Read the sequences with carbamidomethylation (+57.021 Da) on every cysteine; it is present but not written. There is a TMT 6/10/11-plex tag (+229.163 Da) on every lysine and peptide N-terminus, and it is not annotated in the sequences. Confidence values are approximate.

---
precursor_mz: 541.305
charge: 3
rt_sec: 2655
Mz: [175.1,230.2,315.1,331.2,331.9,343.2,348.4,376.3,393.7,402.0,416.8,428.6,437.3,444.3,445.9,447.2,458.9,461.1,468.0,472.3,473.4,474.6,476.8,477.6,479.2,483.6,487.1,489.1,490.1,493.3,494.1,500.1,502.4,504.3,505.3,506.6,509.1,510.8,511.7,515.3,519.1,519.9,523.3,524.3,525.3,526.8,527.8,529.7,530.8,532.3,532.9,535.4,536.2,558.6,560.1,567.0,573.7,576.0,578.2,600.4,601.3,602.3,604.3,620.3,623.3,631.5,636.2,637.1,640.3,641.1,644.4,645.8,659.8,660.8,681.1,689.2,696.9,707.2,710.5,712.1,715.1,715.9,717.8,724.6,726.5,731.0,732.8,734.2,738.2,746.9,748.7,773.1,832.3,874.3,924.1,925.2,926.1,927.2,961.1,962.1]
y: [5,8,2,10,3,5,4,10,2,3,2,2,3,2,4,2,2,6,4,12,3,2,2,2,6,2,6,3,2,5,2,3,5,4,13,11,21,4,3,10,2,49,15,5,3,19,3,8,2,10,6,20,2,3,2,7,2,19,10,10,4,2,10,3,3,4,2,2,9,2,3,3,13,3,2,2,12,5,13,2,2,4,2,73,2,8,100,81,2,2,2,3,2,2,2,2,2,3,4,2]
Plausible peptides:
1) LEQMTEKER, 0.99
PTMs: only the fixed ones | Formula: C63[13C]8H122N16[15N]2O22S | Theoretical neutral mass: 1620.8911 Da | Taxon: Homo sapiens | Neutral mass: 1620.893 Da | Order not fixed by the main ion series: M4-E6
Peak assignments: 724.6: b8²⁺, 535.4: prec-H2O³⁺, 576.0: y7²⁺, 659.8: b7²⁺, 472.3: b2, 331.2: y3²⁺, 600.4: b3, 640.3: y8²⁺, 175.1: y1, 343.2: b1, 601.3: b3 M+1, 473.4: b2 M+1

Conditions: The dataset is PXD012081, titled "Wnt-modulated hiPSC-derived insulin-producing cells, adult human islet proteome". Sample: Homo sapiens. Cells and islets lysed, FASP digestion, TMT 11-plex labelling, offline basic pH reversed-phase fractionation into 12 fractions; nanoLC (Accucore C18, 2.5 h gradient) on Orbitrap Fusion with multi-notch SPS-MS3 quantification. Sample details: run type: fraction series; material: hiPSC-derived pancreatic endocrine cells and adult pancreatic islets (mixed in TMT pool); extract: basic pH reversed-phase peptide fraction. Peptides were produced with trypsin as the protease. The mass spectrometer used was Orbitrap Fusion, with CID as the fragmentation method. Expect fragment mass errors of up to 0.5 m/z.